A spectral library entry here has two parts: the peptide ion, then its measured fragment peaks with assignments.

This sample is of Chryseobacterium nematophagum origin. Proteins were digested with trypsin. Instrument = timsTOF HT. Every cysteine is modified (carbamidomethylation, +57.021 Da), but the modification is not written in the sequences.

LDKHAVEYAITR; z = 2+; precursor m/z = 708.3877
357.2137 18 b3
476.2657 75 b4-H2O
494.2740 26 b4
565.3088 60 b5
585.3275 10 y10-H2O(2+)
623.3521 37 y5
651.8446 20 y11(2+)
657.3295 12
664.3708 15 b6
699.3738 24 precursor-H2O(2+)
699.3873 14
699.8851 22
752.3935 68 y6
793.4143 16 b7
851.4599 138 y7
922.4995 193 y8
923.4807 14
1059.5592 200 y9
1059.5669 40
1187.6577 165 y10
1302.6843 45 y11
1379.7426 12
1398.7278 21
1415.6543 24
1415.7689 999 precursor
P(correct): 0.99

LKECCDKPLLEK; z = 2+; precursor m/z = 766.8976
599.3783 24 y5
727.4722 20 y6
757.8946 12 precursor-H2O(2+)
758.3946 12 precursor-H2O(2+) isotope
806.3176 19 b6
934.4136 18 b7
1002.5298 11 y8
1144.5493 11 b9
1162.5609 23 y9
1257.6343 20 b10
1273.5948 15 y10-H2O
1291.6052 69 y10
1386.6813 30 b11
1404.6891 17
1419.7002 40 y11
1441.7754 11
1532.7902 999 precursor
P(correct): 0.99

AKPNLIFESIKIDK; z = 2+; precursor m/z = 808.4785
325.1826 12
325.1903 23 int PNL
438.2698 12 int PNLI
503.3195 17 y4
507.2977 13 b5-NH3
524.3170 12 b5
620.3779 15 b6-NH3
637.4084 34 b6
660.3817 15 y11(2+)
703.4380 27 y6
709.4283 12
798.9291 11
832.4716 24
832.4815 15 y7
979.5247 16
979.5493 65 y8
1092.6039 12
1092.6320 38 y9
1241.7327 13 b11
1271.7021 11
1281.6018 11
1354.8110 25 b12
1398.8063 31 y12-H2O
1416.8102 578 y12
1428.8204 11
1469.8370 42 b13
1483.7136 12
1544.9032 24 y13
1596.7494 11
1597.9309 40
1598.8168 17
1599.9093 20
1614.8341 56
1615.9456 999 precursor
1616.7657 72
1616.7985 50
1617.8800 29
P(correct): 0.99

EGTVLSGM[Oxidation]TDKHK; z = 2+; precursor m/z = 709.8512
252.0971 23
270.1094 35 b3-H2O
288.1171 39 b3
323.1693 43
341.1809 59
369.1743 51 b4-H2O
412.2671 31 y3
472.2778 23
482.2599 42 b5-H2O
566.2972 68 y10(2+)
569.2943 20 b6-H2O
613.3378 21
628.3444 25 y5
678.3369 24
700.8628 21
701.3557 67
711.8620 37
755.3091 19
768.3943 46 y7-CH4SO
768.4087 46
832.3978 120 y7
837.4233 21
855.4342 97 y8-CH4SO
919.4284 269 y8
968.5161 69 y9-CH4SO
1032.5142 244 y9
1131.5793 34 y10
1172.5928 32
1232.6304 68 y11
1272.5867 26 b12
1289.6547 33 y12
1290.6002 66
1318.6981 25
1327.6693 23
1336.6849 146
1354.6962 228
1382.6700 94
1400.6858 294
1418.6975 999 precursor
1421.7363 62
P(correct): 0.99